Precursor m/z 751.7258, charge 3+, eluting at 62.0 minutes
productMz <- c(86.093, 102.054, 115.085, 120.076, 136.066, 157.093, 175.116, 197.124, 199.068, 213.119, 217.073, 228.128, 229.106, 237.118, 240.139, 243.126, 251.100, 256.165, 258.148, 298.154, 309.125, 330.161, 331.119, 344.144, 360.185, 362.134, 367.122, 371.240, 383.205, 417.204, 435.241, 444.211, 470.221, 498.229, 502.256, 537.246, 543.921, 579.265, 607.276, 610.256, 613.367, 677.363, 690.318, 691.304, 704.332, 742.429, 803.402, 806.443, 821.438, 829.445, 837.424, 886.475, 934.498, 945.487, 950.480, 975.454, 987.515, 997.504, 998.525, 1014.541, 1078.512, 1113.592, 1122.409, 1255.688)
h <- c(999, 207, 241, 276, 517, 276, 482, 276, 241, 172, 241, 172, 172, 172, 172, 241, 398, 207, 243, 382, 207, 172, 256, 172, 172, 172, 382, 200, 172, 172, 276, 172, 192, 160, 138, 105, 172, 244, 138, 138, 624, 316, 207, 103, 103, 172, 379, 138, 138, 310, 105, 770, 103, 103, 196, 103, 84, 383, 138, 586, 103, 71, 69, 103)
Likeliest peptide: VGATDYTILAAVQGSELELM(ox)R 99%
PTMs: oxidation on M20; Calculated mass: 2252.1358 Da; Precursor mass error: +8.7 ppm; Matched intensity: 33%; Backbone bonds with an ion: 10 of 20; Precursor neutral mass: 2252.156 Da
Fragment matches: 886.475 is y8-CH4SO, 613.367 is y5-CH4SO, 175.116 is y1, 803.402 is b8-H2O, 677.363 is y5, 829.445 is y7-CH4SO, 157.093 is b2, 435.241 is y3, 690.318 is b7-H2O, 102.054 is E immonium, 371.240 is y3-CH4SO, 950.480 is y8, 444.211 is b5, 228.128 is b3, 607.276 is b6, 934.498 is b9, 1078.512 is y9, 987.515 is b10-H2O, 1113.592 is y10-CH4SO

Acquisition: The sample was digested using trypsin.